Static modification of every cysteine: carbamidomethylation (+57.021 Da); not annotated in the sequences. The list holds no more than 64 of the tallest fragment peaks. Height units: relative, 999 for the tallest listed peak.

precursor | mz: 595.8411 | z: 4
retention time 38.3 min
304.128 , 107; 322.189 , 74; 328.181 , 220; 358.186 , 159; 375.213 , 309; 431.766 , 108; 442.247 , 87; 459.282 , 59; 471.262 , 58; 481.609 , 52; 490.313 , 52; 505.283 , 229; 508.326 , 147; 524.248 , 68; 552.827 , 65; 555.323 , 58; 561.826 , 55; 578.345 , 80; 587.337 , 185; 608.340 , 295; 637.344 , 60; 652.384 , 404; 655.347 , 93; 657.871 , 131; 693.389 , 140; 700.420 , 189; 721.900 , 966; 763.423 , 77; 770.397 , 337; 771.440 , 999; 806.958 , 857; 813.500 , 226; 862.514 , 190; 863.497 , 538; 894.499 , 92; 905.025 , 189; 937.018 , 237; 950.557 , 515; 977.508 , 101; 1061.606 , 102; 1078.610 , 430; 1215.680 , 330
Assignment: PSIPIM[Oxidation]LAVGAVHQHLIQNGLR, 98%
PTMs: oxidation on M6; Calculated mass: 2379.3209 Da; Mass error: +6.0 ppm; Share of listed intensity explained: 68%; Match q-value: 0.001; Precursor neutral mass: 2379.335 Da; Residues whose order the peaks leave open: P1-I5, Q18-R22
What each peak is: 771.440 = y14++, 721.900 = y13++, 806.958 = y15++, 863.497 = y16++, 950.557 = y8, 1078.610 = y9, 1215.680 = y10, 608.340 = y10++, 937.018 = y17++, 813.500 = y7, 700.420 = y6, 905.025 = y17-CH4SO++, 587.337 = y5, 693.389 = y12++, 657.871 = y11++, 655.347 = b6, 442.247 = y4-NH3, 637.344 = b6-H2O, 471.262 = internal IPIM[Oxidation], 481.609 = y13+++

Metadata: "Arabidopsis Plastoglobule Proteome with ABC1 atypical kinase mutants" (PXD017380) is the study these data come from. In terms of species, the sample is from Arabidopsis thaliana. Proteins were cut into peptides with trypsin. Instrument for these spectra: Q Exactive.